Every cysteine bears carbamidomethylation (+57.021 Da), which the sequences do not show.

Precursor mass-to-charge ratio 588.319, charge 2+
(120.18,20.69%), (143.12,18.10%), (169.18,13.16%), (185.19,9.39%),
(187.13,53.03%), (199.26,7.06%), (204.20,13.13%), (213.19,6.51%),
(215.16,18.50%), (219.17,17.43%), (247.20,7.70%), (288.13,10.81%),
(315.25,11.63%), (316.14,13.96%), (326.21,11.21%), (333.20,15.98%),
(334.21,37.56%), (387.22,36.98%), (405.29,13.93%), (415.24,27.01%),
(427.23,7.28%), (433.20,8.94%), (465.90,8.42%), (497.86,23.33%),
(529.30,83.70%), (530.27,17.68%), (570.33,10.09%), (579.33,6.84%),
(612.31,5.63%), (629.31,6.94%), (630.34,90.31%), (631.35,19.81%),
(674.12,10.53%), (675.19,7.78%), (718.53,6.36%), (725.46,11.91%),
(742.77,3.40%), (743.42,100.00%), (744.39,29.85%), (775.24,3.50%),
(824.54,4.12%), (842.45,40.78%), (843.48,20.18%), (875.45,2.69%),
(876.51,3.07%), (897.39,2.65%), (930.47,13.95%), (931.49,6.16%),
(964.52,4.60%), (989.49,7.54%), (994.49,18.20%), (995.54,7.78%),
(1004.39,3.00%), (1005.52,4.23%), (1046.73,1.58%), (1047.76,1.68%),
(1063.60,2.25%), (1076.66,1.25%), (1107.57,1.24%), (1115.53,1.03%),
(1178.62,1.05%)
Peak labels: 204.20 is y2, 333.20 is y3, 529.30 is y5, 630.34 is y6, 743.42 is y7, 842.45 is y8, 989.49 is y9, 187.13 is b2, 334.21 is b3, 433.20 is b4, 843.48 is b8, 315.25 is y3-H2O, 612.31 is y6-H2O, 725.46 is y7-H2O, 824.54 is y8-H2O, 169.18 is b2-H2O, 629.31 is b6-H2O, 405.29 is a4, 316.14 is b3-H2O or y3-NH3, 415.24 is b4-H2O or y4-NH3, 579.33 is p-H2O++, 120.18 is imm. F, 530.27 is y5 13C, 631.35 is y6 13C
Possible peptides:
- EGFVLTPVEGK 99%
Modified residues: none
Theoretical neutral mass: 1174.6234 Da
Share of listed intensity explained: 66%
Cleavages seen: 7 of 10
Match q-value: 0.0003
Source protein: BOS complex subunit NOMO1 (nomo, X1WEJ6)
Position in protein: 842-852
Residues whose order the peaks leave open: E1-G2, P7-V8, G10-K11

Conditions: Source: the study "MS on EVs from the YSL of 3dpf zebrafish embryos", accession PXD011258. The sample under study is from Danio rerio. The study characterises extracellular vesicles (exosomes) in zebrafish using CD63-pHluorin as a marker. EVs from cultured zebrafish fibroblasts were profiled first. Then EVs from dissociated 3 dpf embryos expressing CD63-pHluorin in the yolk syncytial layer were enriched by GFP-trap and compared with a background pull-down from non-expressing control embryos. Recorded for this sample: material: extracellular vesicles. The protease here was trypsin. Which instrument and fragmentation? LTQ Orbitrap and HCD. Fragment tolerance: 0.5 m/z.